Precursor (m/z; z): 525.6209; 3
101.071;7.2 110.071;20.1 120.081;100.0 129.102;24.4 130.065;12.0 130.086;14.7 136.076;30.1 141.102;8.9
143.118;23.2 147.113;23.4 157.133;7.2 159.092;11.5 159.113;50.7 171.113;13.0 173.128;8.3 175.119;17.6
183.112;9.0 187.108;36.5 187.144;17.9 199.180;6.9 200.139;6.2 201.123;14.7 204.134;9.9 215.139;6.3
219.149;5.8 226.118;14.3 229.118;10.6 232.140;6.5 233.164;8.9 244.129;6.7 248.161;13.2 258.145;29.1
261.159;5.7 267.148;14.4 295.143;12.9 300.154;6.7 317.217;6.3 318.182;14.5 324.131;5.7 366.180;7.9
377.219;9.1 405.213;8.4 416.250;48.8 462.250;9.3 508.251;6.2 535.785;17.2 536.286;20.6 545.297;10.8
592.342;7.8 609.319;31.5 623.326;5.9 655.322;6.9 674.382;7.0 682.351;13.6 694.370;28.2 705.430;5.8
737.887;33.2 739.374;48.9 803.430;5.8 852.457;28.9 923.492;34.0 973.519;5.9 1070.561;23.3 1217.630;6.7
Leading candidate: VSGLFFAIGHEPATK selected as M+1
Match probability: 90%
Modifications: none; Molecular formula: C74H112N18O20; Share of listed intensity explained: 75%; Observed mass: 1573.841 Da (M+1 peak)
Fragment matches:
147.11 → y1
248.16 → y2
416.25 → y4
545.30 → y5
682.35 → y6
739.37 → y7
852.46 → y8
923.49 → y9
462.25 → y9(2+)
1070.56 → y10
535.79 → y10(2+)
1217.63 → y11
609.32 → y11(2+)
694.37 → y13(2+)
737.89 → y14(2+)
187.11 → b2
244.13 → b3
129.10 → y1-18
130.09 → y1-17
226.12 → b3-18
159.11 → a2
143.12 → internal GL-28
171.11 → internal GL
233.16 → internal LF-28
258.15 → internal SGL
261.16 → internal LF
267.15 → internal FF-28
295.14 → internal FF
318.18 → internal GLF
324.13 → internal GHE
366.18 → internal FFA
405.21 → internal SGLF
110.07 → imm(H)
120.08 → imm(F)
536.29 → y10(2+) iso1
Further peaks fit a co-eluting peptide: LDAVDGGK(+114.04)LFQLGK (3+), giving y2 204.13, b2 229.12, b3 300.15, y3 317.22, y5 592.34, y6 705.43

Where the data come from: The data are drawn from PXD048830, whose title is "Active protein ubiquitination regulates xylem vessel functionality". organism=Arabidopsis thaliana. Recorded for this sample: material: seedling; treatment: dexamethasone (DEX); dose: 10 uM; time: 6 h; medium: Murashige and Skoog medium; extract: ubiquitin remnant (K-ε-GG) peptide immunoprecipitation. The proteins had been digested by trypsin. The peptide ions were fragmented by HCD; the mass spectrometer was Q Exactive Plus.